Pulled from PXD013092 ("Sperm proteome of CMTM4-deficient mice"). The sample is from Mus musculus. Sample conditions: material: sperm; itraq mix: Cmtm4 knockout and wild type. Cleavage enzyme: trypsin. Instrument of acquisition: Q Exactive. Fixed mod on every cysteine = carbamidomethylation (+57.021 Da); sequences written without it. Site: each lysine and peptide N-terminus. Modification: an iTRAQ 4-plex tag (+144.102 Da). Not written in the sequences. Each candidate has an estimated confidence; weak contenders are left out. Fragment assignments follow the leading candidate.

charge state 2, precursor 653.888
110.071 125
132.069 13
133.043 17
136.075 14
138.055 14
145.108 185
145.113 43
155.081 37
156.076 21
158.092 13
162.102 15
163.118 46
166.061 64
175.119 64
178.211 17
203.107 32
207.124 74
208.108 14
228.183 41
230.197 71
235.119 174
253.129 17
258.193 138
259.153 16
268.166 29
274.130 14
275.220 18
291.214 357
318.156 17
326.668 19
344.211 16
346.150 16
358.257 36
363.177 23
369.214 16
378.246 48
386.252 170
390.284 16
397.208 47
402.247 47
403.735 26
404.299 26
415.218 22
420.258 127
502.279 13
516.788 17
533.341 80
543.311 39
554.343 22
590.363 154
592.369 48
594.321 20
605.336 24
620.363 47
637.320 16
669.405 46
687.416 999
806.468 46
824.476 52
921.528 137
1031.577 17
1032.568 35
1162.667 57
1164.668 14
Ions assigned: 291.214: y1 | 420.258: y2 | 533.341: y3 | 590.363: y4 | 687.416: y5 | 344.211: y5²⁺ | 824.476: y6 | 921.528: y7 | 258.193: b1 | 386.252: b2 | 620.363: b4 | 402.247: y2-H2O | 669.405: y5-H2O | 806.468: y6-H2O | 403.735: y6-H2O²⁺ | 1031.577: y8-H2O | 1032.568: y8-NH3 | 516.788: y8-NH3²⁺ | 230.197: a1 | 358.257: a2 | 592.369: a4 | 155.081: int. PG | 207.124: int. PH-CO | 235.119: int. PH | 268.166: int. PGL | 363.177: int. QPH | 397.208: int. PGLE | 502.279: int. PHPGL | 110.071: Imm-H | 145.108: cleaved tag
First choice: LQPHPGLEK
Probability: 0.99
PTMs: only the fixed ones; Molecular formula: C54[13C]6H99N15[15N]2O15; Monoisotopic mass: 1305.7649 Da; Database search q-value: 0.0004; From protein: Malectin (Mlec, Q6ZQI3); Organism: Mus musculus; Order not shown by the fragments: none